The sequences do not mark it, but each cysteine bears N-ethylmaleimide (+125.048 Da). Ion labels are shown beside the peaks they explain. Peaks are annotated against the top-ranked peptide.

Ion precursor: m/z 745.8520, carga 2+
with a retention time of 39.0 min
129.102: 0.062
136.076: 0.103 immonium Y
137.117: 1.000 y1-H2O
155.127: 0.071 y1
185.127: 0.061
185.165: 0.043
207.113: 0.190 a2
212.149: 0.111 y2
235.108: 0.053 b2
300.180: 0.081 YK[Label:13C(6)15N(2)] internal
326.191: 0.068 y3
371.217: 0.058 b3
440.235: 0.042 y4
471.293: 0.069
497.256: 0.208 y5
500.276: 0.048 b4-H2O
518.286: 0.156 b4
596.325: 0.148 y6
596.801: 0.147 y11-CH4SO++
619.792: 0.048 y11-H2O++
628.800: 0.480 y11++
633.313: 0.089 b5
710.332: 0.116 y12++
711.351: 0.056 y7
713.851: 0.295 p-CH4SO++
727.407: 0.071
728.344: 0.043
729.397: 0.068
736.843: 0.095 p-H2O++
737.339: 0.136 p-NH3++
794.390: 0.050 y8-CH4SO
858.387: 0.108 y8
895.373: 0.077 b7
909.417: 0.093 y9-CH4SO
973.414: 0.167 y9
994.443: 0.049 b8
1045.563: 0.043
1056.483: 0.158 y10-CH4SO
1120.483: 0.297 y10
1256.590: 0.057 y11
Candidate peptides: {"AYK[Label:13C(6)15N(2)]FDM[Oxidation]DVGNNGK[Label:13C(6)15N(2)]": "99%"}
Mods: a heavy SILAC label on K3, oxidation on M6 and a heavy SILAC label on K13
Chemical formula: C51[13C]12H95N13[15N]4O22S
Matched intensity: 91%
Backbone bonds with an ion: 12 of 12
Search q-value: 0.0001
Residues the ladder does not order: none

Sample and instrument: Taxonomy: Drosophila melanogaster. Conditions of this sample: strain: S2R+; material: cells; silac mix: Hakai knockdown (heavy) vs lacZ control knockdown (light), forward. The proteins were cleaved with trypsin. Acquired on Q Exactive Plus with HCD.